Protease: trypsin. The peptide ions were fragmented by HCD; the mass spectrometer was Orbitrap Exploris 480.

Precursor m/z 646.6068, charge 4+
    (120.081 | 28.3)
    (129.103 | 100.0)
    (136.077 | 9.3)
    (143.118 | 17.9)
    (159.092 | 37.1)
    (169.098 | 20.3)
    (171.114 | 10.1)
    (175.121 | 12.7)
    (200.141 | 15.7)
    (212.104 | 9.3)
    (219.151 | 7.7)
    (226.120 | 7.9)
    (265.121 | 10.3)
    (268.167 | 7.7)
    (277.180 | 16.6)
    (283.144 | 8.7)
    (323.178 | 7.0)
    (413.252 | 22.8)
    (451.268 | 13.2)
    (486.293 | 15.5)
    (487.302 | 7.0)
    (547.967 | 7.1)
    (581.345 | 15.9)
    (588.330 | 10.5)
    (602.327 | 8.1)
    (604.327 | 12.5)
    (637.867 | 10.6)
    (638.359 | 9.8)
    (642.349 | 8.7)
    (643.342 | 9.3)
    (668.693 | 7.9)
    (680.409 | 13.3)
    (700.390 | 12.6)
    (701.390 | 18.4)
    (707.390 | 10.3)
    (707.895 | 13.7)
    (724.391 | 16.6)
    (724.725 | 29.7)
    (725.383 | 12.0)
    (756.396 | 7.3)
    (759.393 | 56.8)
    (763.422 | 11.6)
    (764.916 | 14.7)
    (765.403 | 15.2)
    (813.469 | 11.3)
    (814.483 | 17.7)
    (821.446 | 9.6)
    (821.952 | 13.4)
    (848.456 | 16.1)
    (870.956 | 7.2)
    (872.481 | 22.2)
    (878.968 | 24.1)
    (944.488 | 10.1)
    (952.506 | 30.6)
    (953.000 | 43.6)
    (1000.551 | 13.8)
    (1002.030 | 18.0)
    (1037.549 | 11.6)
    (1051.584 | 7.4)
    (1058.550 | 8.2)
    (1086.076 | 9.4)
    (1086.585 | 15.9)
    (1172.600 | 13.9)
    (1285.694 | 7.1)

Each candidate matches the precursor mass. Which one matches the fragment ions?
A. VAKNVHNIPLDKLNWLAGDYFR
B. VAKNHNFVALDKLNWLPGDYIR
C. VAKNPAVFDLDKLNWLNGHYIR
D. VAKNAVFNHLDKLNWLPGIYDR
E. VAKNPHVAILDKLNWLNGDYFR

C, namely VAKNPAVFDLDKLNWLNGHYIR. b and y ions that find a matching peak: 7 for A, 6 for B, 25 for C, 5 for D and 7 for E.

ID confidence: 99%
Peak identities: {"immonium F": 120.081, "immonium Y": 136.077, "a2": 143.118, "immonium W": 159.092, "internal PA": 169.098, "b2": 171.114, "y1": 175.121, "internal AK": 200.141, "internal NP": 212.104, "internal PAV": 268.167, "internal NPA": 283.144, "y5^2": 323.178, "b4": 413.252, "y3": 451.268, "y13^3": 547.967, "b6": 581.345, "y4": 588.330, "precursor-NH3^4": 642.349, "y10^2": 643.342, "b7": 680.409, "y11^2": 707.390, "y11^2 13C": 707.895, "y18^3": 724.391, "y18^3 13C": 724.725, "y12-NH3^2": 756.396, "y6": 759.393, "b14^2": 763.422, "y12^2": 764.916, "y13^2": 821.446, "y13^2 13C": 821.952, "y7": 872.481, "y14^2": 878.968, "y15^2": 952.506, "y15^2 13C": 953.000, "y16^2": 1002.030, "y17^2": 1037.549, "y8": 1058.550, "y18^2": 1086.076, "y18^2 13C": 1086.585, "y9": 1172.600, "y10": 1285.694}